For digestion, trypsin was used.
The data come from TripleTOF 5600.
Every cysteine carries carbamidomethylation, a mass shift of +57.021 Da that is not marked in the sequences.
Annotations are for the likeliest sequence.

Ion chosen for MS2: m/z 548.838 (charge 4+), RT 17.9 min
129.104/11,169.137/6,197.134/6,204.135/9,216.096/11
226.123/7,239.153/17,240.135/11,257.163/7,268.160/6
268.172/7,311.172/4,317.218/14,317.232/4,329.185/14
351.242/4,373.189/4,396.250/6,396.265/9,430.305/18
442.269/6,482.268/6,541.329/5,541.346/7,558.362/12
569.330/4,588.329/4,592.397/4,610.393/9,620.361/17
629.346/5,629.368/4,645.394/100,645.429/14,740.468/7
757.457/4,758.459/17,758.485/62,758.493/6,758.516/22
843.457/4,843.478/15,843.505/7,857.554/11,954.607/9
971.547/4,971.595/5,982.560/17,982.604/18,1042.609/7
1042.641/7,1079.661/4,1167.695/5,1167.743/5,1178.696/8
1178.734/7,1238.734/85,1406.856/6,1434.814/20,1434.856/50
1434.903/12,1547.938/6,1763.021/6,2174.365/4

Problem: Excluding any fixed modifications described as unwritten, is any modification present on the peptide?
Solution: No modifications to list.

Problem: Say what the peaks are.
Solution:
129.104 y1-H2O
204.135 y2
239.153 b2-H2O
240.135 b2-NH3
257.163 b2
311.172 LSQ-H2O internal
317.218 y3
329.185 LSQ internal
373.189 PQF internal
396.265 KPVA internal
430.305 y4
442.269 LSQL internal
482.268 b4
558.362 y5
629.346 b5
645.394 y6
740.468 y7-H2O
758.485 y7
843.478 b7
857.554 y8
954.607 y9
1167.695 b10
1238.734 b11
1406.856 a13
1434.856 b13
1547.938 b14
1763.021 b16

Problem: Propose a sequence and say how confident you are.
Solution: KQPQFTLKPVAPVLSQLLGK (0.99)

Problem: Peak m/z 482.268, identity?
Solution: m/z 482.268 = b4; the first 4 residues (KQPQ), charge 1+.

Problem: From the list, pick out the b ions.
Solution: b2, b4, b5, b7, b10, b11, b13, b14 and b16.

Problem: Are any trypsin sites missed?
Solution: 1: after K1.

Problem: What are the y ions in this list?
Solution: y2, y3, y4, y5, y6, y7, y8 and y9.